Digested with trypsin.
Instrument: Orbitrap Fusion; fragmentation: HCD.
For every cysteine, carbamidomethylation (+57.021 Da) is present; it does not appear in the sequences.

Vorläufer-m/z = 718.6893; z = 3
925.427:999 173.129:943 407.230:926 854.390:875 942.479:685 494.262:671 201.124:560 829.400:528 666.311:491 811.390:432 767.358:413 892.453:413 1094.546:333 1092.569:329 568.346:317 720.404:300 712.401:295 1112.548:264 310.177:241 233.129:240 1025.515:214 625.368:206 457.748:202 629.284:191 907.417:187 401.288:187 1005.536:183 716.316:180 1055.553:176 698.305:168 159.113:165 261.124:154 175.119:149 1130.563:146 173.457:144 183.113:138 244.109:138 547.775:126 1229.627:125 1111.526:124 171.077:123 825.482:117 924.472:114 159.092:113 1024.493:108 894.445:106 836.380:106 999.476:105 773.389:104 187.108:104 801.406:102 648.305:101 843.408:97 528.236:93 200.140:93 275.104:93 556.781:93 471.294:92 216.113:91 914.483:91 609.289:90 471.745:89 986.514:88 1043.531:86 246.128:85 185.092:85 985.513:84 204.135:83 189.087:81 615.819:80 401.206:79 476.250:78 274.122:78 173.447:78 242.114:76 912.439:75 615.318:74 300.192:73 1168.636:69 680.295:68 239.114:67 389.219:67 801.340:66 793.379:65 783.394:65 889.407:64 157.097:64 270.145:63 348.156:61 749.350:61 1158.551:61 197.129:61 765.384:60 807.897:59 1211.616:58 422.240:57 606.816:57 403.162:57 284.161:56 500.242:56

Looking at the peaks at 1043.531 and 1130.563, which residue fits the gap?
Observed 87.032, residue mass 87.032, matched to serine (S).

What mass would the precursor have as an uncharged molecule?
With 1.00728 as the proton mass, (m/z − 1.00728) × 3 = 2153.046 Da.

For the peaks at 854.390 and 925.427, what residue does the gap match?
The difference is 71.037, which corresponds to alanine (A), residue mass 71.037.

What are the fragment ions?
- 157.10: int SP-CO
- 159.09: imm W
- 159.11: int SV-CO
- 171.08: int TS-H2O
- 173.13: int SL-CO
- 183.11: int SL-H2O
- 185.09: int SP
- 187.11: int SV
- 189.09: int TS
- 201.12: int SL
- 216.11: a2
- 233.13: int PY-CO
- 239.11: int HT
- 244.11: b2
- 261.12: int PY
- 310.18: y2
- 348.16: int SPY
- 389.22: y3-H2O
- 407.23: y3
- 471.75: b8²⁺
- 476.25: y4-H2O
- 494.26: y4
- 500.24: a4
- 528.24: b4
- 556.78: b10-H2O²⁺
- 609.29: y5
- 615.32: b11²⁺
- 615.82: b11²⁺ iso1
- 629.28: b5
- 648.31: y6-H2O
- 666.31: y6
- 698.31: b6-H2O
- 716.32: b6
- 749.35: y7-H2O
- 767.36: y7
- 773.39: b15²⁺
- 801.41: a7
- 811.39: b7-H2O
- 829.40: b7
- 836.38: y8-H2O
- 854.39: y8
- 907.42: y9-H2O
- 914.48: a8
- 924.47: b8-H2O
- 925.43: y9
- 942.48: b8
- 1024.49: y10
- 1025.52: b9-H2O
- 1043.53: b9
- 1111.53: y11
- 1112.55: b10-H2O
- 1130.56: b10
- 1211.62: b11-H2O
- 1229.63: b11

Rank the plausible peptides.
GWFHTSLLTSVASTGDSPYK, probability 99%

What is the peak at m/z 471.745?
m/z 471.745 is labelled b8²⁺, which refers to the first 8 residues (GWFHTSLL), charge 2+.

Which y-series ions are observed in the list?
y2, y3, y4, y5, y6, y7, y8, y9, y10 and y11.

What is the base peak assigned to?
That's y9 at m/z 925.427, in other words the last 9 residues (ASTGDSPYK), charge 1+.